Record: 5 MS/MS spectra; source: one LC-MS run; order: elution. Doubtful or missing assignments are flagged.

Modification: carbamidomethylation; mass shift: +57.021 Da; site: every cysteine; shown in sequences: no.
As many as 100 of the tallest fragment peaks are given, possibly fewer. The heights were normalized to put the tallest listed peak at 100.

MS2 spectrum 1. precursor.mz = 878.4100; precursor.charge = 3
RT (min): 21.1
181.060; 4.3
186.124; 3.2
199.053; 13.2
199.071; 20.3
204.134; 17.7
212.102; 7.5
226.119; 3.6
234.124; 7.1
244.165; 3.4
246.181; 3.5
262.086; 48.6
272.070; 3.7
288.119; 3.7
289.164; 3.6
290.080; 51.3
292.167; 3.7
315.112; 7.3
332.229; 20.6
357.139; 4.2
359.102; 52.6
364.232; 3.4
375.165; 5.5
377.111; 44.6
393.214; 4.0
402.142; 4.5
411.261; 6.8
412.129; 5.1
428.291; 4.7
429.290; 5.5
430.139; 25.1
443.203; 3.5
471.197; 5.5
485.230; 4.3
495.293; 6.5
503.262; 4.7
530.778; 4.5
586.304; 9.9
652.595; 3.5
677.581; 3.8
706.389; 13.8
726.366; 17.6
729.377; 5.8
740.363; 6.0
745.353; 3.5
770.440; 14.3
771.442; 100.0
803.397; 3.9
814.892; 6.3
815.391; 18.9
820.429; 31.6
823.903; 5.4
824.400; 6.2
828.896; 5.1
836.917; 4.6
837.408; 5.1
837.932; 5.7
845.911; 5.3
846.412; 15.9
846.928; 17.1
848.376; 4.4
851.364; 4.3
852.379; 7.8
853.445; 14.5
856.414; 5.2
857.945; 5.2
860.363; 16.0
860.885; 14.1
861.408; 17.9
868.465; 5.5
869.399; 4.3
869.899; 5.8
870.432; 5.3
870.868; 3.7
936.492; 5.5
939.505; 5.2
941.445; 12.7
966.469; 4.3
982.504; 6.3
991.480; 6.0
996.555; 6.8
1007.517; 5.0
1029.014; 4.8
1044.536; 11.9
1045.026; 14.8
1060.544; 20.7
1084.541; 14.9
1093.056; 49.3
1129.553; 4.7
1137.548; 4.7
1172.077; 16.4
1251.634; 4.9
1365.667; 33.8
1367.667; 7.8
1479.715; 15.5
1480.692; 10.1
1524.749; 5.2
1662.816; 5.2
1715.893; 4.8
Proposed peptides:
* CESAPGCGVWQRPVIDNPNYKGK as its M+1 isotope (prob. 75%)
* CESAPGCGVWQ(+0.98)RPVIDNPNYKGK (prob. 15%)
From protein: Calnexin (CANX, P27824)
Marked peaks (best match):
* 359.10 = b(3)-H2O
* 290.08 = b(2)
* 1093.06 = y(19)++
* 262.09 = a(2)
* 377.11 = b(3)
* 820.43 = y(7)
* 430.14 = b(4)-H2O
* 332.23 = y(3)
* 204.13 = y(2)
* 1172.08 = y(21)++
* 1084.54 = y(19)-NH3++
* 706.39 = y(6)
* 1044.54 = y(18)++
* 315.11 = internal PGC
* 495.29 = y(4)
* 375.17 = internal PNY
* 857.95 = y(14)++
* 503.26 = internal PNYK
* 803.40 = y(7)-NH3
* 272.07 = b(2)-H2O
* 288.12 = internal ESA
* 226.12 = internal APG
* 186.12 = y(2)-H2O

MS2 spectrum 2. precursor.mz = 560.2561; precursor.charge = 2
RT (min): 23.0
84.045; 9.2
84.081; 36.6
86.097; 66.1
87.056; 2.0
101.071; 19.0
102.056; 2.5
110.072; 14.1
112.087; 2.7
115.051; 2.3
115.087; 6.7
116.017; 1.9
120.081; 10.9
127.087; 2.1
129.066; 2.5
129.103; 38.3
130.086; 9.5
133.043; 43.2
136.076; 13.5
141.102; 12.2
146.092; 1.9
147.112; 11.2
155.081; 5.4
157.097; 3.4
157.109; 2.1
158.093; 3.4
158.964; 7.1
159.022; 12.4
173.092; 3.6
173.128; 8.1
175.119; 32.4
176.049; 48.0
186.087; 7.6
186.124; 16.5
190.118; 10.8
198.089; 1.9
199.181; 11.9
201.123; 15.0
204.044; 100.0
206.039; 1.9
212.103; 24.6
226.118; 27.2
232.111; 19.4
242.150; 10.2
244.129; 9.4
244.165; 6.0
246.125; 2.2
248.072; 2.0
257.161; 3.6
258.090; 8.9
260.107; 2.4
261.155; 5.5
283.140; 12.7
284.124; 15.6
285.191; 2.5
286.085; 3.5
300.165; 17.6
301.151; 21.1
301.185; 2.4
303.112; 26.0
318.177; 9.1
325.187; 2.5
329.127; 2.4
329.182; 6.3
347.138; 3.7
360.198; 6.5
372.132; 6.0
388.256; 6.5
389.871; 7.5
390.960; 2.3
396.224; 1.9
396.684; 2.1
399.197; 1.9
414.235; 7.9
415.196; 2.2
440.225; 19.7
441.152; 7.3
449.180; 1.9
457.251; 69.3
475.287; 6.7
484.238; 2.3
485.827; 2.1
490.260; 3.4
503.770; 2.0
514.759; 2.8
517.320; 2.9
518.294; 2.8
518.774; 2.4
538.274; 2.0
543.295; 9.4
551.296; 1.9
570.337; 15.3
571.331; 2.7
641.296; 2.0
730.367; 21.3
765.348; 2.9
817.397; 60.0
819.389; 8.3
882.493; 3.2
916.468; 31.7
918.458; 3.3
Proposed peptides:
* (+43.01)-CVSCLPGQR (prob. 99%)
Matched intensity: 52%; From protein: Talin-1 (TLN1, Q9Y490)
Marked peaks:
* 204.04 = b(1)
* 457.25 = y(4)
* 86.10 = L/I immonium
* 817.40 = y(7)
* 176.05 = a(1)
* 133.04 = C(cam) immonium
* 175.12 = y(1)
* 916.47 = y(8)
* 303.11 = b(2)
* 730.37 = y(6)
* 440.23 = y(4)-NH3
* 101.07 = Q immonium
* 570.34 = y(5)
* 283.14 = internal PGQ
* 84.05 = Q-NH3 immonium
* 186.09 = internal GQ
* 360.20 = y(3)
* 372.13 = b(3)-H2O
* 155.08 = internal PG
* 347.14 = internal VSC
* 158.09 = y(1)-NH3
* 112.09 = R-NH3 immonium
* 329.13 = internal VSC-H2O
* 157.11 = y(1)-H2O
* 127.09 = internal PG-CO
* 248.07 = internal SC
* 396.22 = internal LPGQ

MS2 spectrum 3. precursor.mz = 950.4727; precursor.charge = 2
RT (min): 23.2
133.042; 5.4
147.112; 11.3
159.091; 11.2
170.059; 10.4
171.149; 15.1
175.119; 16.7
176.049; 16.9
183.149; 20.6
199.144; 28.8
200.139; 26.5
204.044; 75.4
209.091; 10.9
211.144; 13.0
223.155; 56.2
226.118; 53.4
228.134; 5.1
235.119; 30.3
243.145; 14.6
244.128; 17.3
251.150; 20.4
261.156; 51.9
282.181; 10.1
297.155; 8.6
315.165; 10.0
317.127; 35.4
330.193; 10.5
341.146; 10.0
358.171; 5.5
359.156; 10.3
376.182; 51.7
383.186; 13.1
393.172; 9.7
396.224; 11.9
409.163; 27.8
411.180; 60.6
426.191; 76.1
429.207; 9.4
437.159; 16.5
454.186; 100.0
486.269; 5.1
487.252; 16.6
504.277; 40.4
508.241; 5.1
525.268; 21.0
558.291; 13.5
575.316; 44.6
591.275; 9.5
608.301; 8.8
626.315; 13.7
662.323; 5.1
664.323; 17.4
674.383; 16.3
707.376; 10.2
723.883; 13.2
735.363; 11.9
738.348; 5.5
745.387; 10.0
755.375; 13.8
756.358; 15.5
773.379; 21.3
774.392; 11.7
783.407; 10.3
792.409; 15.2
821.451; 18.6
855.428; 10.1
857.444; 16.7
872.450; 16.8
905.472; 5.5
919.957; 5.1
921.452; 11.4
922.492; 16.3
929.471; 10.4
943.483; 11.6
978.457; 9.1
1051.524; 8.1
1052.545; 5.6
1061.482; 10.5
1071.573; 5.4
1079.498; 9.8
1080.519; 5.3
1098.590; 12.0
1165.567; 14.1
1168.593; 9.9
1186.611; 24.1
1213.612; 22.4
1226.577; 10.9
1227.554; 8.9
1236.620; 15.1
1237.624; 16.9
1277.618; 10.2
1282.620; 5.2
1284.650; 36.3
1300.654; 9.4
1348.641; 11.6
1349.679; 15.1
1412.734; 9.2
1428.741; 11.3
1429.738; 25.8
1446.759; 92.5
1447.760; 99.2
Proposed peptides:
* (+43.01)-CLHPLANETFVAKDNK (prob. 99%)
Matched intensity: 63%; From protein: Four and a half LIM domains protein 1 (FHL1, Q13642)
Marked peaks:
* 454.19 = b(3)
* 1447.76 = y(13) 13C
* 1446.76 = y(13)
* 426.19 = a(3)
* 204.04 = b(1)
* 223.16 = internal LH-CO
* 261.16 = y(2)
* 376.18 = y(3)
* 575.32 = y(5)
* 504.28 = y(4)
* 317.13 = b(2)
* 235.12 = internal HP
* 200.14 = internal AK
* 1429.74 = y(13)-NH3
* 525.27 = internal PLANE
* 183.15 = internal PL-CO
* 251.15 = internal LH
* 821.45 = y(7)
* 664.32 = b(5)
* 244.13 = y(2)-NH3
* 176.05 = a(1)
* 1237.62 = y(11) 13C
* 487.25 = y(4)-NH3
* 922.49 = y(8)
* 674.38 = y(6)
* 792.41 = y(14)++
* 1236.62 = y(11)
* 243.15 = y(2)-H2O
* 626.32 = internal PLANET
* 558.29 = y(5)-NH3
* 723.88 = y(13)++
* 211.14 = internal PL
* 735.36 = b(6)
* 396.22 = internal PLAN
* 1428.74 = y(13)-H2O
* 147.11 = y(1)
* 1061.48 = b(9)-H2O
* 783.41 = y(14)-H2O++
* 359.16 = y(3)-NH3
* 282.18 = internal PLA
* 315.17 = internal AKD
* 1079.50 = b(9)
* 429.21 = internal AKDN
* 978.46 = b(8)
* 358.17 = y(3)-H2O
* 905.47 = y(8)-NH3
* 133.04 = C(cam) immonium
* 486.27 = y(4)-H2O

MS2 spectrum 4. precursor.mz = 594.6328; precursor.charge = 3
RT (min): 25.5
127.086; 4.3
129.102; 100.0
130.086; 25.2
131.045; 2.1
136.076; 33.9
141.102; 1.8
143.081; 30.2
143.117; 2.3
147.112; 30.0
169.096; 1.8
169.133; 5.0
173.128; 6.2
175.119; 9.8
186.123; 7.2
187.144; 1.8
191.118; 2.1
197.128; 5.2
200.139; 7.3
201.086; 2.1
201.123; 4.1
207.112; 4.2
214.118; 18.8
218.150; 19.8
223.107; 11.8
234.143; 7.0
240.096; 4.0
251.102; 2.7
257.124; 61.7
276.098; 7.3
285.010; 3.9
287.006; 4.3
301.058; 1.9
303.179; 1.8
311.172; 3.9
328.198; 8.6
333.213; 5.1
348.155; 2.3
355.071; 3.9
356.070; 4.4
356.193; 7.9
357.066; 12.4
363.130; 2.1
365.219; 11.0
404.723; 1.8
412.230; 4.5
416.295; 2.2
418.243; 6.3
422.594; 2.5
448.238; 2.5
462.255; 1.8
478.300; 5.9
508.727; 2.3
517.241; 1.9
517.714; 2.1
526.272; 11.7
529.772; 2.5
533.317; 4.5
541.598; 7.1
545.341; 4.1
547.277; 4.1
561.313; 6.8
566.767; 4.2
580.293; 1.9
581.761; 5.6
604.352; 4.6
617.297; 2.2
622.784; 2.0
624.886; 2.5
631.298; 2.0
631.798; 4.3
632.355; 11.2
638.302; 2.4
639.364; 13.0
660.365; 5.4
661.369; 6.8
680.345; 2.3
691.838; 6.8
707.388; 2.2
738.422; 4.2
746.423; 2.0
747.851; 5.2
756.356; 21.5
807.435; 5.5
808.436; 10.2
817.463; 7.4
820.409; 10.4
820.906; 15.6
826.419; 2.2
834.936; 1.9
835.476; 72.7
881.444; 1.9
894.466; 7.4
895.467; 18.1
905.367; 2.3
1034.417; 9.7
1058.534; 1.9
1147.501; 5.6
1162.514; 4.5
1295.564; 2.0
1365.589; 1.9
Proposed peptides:
* (+43.01)-VKEDRFENNELFAK (prob. 99%)
Matched intensity: 35%; From protein: Protein diaphanous homolog 1 (DIAPH1, O60610)
Marked peaks:
* 129.10 = y(1)-H2O
* 143.08 = b(1)
* 147.11 = y(1)
* 130.09 = y(1)-NH3
* 756.36 = y(12)++
* 218.15 = y(2)
* 820.91 = y(13)++ 13C
* 365.22 = y(3)
* 820.41 = y(13)++
* 200.14 = y(2)-H2O
* 691.84 = y(11)++
* 478.30 = y(4)
* 747.85 = y(12)-NH3++
* 127.09 = b(2)-H2O++
* 201.12 = y(2)-NH3
* 547.28 = y(13)+++

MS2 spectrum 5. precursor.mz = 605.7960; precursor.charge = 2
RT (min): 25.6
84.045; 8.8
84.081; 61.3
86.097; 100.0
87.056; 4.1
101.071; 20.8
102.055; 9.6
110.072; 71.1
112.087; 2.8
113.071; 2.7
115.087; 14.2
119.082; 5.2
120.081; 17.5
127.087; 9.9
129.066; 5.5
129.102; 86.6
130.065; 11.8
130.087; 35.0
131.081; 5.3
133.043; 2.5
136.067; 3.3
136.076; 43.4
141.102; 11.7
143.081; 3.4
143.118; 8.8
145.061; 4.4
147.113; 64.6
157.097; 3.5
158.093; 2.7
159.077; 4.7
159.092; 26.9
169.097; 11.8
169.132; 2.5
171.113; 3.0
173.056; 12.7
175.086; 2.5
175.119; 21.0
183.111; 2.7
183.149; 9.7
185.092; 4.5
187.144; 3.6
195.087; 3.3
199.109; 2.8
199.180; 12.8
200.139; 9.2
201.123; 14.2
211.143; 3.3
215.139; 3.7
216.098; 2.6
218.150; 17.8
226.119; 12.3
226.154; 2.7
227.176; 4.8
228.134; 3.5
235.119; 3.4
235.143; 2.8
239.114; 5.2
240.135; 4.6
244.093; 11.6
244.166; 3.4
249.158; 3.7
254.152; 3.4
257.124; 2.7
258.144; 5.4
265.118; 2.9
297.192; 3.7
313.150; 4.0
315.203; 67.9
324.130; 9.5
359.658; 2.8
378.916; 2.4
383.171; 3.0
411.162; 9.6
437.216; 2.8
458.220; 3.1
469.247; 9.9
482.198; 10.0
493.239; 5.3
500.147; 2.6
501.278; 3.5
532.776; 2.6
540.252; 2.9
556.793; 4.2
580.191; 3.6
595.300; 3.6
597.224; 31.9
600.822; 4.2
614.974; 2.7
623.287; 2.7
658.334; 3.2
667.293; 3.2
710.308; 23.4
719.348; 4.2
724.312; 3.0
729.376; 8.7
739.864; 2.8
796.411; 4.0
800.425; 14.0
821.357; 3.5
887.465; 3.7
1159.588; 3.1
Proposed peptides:
* (+43.01)-ETHADLWPAK (prob. 99%)
Matched intensity: 65%; From protein: Coatomer subunit beta' (COPB2, P35606)
Marked peaks:
* 86.10 = L/I immonium
* 129.10 = y(1)-H2O
* 110.07 = H immonium
* 315.20 = y(3)
* 147.11 = y(1)
* 84.08 = K-NH3 immonium
* 130.09 = y(1)-NH3
* 597.22 = b(5)
* 159.09 = W immonium
* 710.31 = b(6)
* 218.15 = y(2)
* 201.12 = y(2)-NH3
* 800.43 = y(7)
* 173.06 = b(1)
* 169.10 = internal PA
* 141.10 = internal PA-CO
* 482.20 = b(4)
* 469.25 = y(8)++
* 102.06 = E immonium
* 411.16 = b(3)
* 324.13 = internal HAD
* 200.14 = y(2)-H2O
* 84.05 = E-H2O immonium
* 239.11 = internal TH
* 145.06 = a(1)
* 297.19 = y(3)-H2O
* 501.28 = y(4)
* 383.17 = a(3)
* 437.22 = internal HADL

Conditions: Biological source: Homo sapiens. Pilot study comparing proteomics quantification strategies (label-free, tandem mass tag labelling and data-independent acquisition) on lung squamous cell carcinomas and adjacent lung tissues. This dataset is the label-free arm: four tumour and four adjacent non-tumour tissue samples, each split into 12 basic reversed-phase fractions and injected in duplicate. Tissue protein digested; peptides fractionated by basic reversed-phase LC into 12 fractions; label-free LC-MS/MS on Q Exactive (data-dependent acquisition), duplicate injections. Experimental condition: material: lung tissue; clinical group: adjacent non-tumor lung; method: label-free LC-MS/MS, Q Exactive, basic reversed-phase fractionation; fraction: bRPLC fraction 07. Proteins were subjected to digestion with trypsin. Fragmentation = HCD.